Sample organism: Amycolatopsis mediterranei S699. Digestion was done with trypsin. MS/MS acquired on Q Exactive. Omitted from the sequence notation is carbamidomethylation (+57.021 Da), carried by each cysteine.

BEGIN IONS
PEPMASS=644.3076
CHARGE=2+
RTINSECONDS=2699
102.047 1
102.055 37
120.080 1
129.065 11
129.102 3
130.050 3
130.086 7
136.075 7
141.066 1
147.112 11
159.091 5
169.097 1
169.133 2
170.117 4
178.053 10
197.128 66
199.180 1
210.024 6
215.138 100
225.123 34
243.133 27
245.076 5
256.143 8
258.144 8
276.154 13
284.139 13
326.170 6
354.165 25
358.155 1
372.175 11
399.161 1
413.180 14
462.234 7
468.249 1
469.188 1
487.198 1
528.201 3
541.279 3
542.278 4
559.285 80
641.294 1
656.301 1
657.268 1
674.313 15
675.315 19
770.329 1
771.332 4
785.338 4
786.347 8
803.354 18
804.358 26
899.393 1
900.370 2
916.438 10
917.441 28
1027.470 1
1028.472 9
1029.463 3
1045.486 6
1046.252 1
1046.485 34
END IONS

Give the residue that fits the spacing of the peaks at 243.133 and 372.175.
The step is 129.042; glutamate (E) has residue mass 129.043 and matches it.

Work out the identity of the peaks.
a1 = 102.055, y1-H2O = 129.102, y1-NH3 = 130.086, y1 = 147.112, immonium W = 159.091, a2 = 215.138, b2-H2O = 225.123, b2 = 243.133, int. ED = 245.076, int. PW-CO = 256.143, y2-H2O = 258.144, y2 = 276.154, int. PW = 284.139, b3-H2O = 354.165, b3 = 372.175, int. PWE = 413.180, y3 = 462.234, int. ELED = 487.198, y4-H2O = 541.279, y4 = 559.285, y5-H2O = 656.301, y5 = 674.313, y6-H2O = 785.338, y6 = 803.354, y7 = 916.438, y8-H2O = 1027.470, y8 = 1045.486

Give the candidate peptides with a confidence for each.
EIELEDPWEK, 0.99

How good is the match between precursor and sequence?
The theoretical m/z is 644.3088, which gives an error of -1.9 ppm.

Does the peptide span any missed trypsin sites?
Missed sites: 0.

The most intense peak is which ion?
m/z 215.138 = a2; the first 2 residues (EI), charge 1+, minus CO.